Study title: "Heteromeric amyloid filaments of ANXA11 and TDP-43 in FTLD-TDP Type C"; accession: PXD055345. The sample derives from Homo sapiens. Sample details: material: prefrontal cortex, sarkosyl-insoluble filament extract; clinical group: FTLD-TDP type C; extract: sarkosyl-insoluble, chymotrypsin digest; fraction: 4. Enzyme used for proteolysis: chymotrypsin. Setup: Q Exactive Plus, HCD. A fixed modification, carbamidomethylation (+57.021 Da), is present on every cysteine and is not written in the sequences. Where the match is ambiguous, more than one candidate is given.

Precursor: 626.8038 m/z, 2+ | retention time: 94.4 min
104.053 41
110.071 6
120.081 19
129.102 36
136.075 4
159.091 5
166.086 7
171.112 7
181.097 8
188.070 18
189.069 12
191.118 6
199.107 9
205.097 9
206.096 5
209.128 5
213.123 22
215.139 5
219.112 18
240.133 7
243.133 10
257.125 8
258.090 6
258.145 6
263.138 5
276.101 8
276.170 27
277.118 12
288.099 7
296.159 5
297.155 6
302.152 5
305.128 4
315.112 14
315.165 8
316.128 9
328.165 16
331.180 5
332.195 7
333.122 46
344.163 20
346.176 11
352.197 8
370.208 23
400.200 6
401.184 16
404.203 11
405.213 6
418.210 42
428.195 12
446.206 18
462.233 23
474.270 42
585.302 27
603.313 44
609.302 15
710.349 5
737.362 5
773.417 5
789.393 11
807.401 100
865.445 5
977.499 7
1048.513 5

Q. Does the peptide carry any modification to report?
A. No modifications to list.

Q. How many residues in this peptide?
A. The peptide is 11 residues long.

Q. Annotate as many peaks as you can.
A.
807.401 y6
333.122 b4
603.313 int. PTFKE
418.210 a5
474.270 int. PTFK
104.053 imm(M)
462.233 y3
120.081 imm(F)
446.206 b5
328.165 int. PTF-H2O
609.302 y4
315.112 b4-H2O
428.195 b5-H2O
404.203 y6 2+
789.393 y6-H2O
346.176 int. PTF
316.128 y2-H2O
205.097 y1
276.101 b3
977.499 y8
258.090 b3-H2O
405.213 int. FKE
159.091 imm(W)
1048.513 b10
710.349 y5
302.152 int. MGL
305.128 a4

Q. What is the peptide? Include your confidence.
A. SGMGLPTFKEW (99%)

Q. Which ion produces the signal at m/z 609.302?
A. The m/z 609.302 peak is y4, meaning the last 4 residues (FKEW), charge 1+.